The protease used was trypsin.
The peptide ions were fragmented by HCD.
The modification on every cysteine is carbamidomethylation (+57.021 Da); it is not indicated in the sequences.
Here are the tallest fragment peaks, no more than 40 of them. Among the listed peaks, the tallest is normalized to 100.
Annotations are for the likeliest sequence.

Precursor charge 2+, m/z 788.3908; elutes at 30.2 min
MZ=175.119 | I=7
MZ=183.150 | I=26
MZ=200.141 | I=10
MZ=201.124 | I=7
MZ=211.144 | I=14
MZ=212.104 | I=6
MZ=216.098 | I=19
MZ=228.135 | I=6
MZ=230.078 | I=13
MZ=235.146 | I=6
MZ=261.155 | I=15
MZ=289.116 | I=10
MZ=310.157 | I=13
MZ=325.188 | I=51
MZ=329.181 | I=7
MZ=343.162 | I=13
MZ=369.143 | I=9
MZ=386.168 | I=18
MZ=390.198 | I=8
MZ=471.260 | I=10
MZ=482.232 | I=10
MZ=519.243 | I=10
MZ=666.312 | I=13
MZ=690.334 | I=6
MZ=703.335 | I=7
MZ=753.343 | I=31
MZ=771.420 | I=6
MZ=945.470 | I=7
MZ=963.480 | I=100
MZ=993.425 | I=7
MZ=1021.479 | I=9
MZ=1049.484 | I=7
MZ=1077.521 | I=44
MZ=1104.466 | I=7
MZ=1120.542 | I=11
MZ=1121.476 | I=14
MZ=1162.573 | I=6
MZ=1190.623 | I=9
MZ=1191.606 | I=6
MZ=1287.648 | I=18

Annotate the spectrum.
261.155 y2, 390.198 y3, 519.243 y4, 666.312 y5, 753.343 y6, 963.480 y8, 1077.521 y9, 1190.623 y10, 1287.648 y11, 289.116 b3, 386.168 b4, 945.470 y8-H2O, 369.143 b4-NH3, 482.232 b5-NH3, 183.150 int. PL-CO, 200.141 int. LN-CO, 201.124 int. IS, 211.144 int. PL, 212.104 int. NP, 228.135 int. LN, 325.188 int. NPL, 703.335 int. PISFEE

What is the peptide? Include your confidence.
  SSNPLNPISFEENK [0.99]

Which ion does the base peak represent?
m/z 963.480 corresponds to y8, i.e. the last 8 residues (PISFEENK), charge 1+.

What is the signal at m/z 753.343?
The m/z 753.343 peak is y6, meaning the last 6 residues (SFEENK), charge 1+.

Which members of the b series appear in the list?
b3 and b4.

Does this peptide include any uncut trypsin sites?
Zero missed sites.